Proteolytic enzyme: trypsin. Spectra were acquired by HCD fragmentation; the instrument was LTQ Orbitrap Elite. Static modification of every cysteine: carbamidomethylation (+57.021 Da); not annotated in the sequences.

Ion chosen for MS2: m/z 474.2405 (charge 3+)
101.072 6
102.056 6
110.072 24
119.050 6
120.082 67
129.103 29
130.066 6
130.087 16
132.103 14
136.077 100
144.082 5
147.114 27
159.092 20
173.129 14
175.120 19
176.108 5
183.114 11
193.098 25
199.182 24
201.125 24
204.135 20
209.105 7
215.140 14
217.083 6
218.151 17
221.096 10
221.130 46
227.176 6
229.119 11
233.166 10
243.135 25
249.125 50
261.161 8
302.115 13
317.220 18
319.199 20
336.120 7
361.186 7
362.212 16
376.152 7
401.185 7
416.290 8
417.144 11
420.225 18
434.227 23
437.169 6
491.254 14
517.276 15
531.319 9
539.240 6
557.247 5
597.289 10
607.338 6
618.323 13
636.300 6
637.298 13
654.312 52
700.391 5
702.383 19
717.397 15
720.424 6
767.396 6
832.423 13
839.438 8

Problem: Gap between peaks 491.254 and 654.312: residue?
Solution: The spacing of 163.058 matches tyrosine (Y), whose residue mass is 163.063.

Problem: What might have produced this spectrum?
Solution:
  TFIEYLGYDTAK - 0.99

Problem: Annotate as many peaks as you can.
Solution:
E immonium	102.056
F immonium	120.082
y1-H2O	129.103
y1-NH3	130.087
Y immonium	136.077
y1	147.114
y2-NH3	201.125
y4-NH3 2+	209.105
IE-CO internal	215.140
DT internal	217.083
y2	218.151
a2	221.130
FI-CO internal	233.166
IE internal	243.135
b2	249.125
FI internal	261.161
y3	319.199
GYD internal	336.120
b3	362.212
y4	434.227
GYDT internal	437.169
b4	491.254
y5	597.289
b5-H2O	636.300
b5	654.312
b6	767.396
Apparently also in the isolation window: LDWDVLGK (2+, m/z 473.26): y2 204.135, b2 229.119, y3 317.220, y4 416.290, y5 531.319, y6 717.397, y7 832.423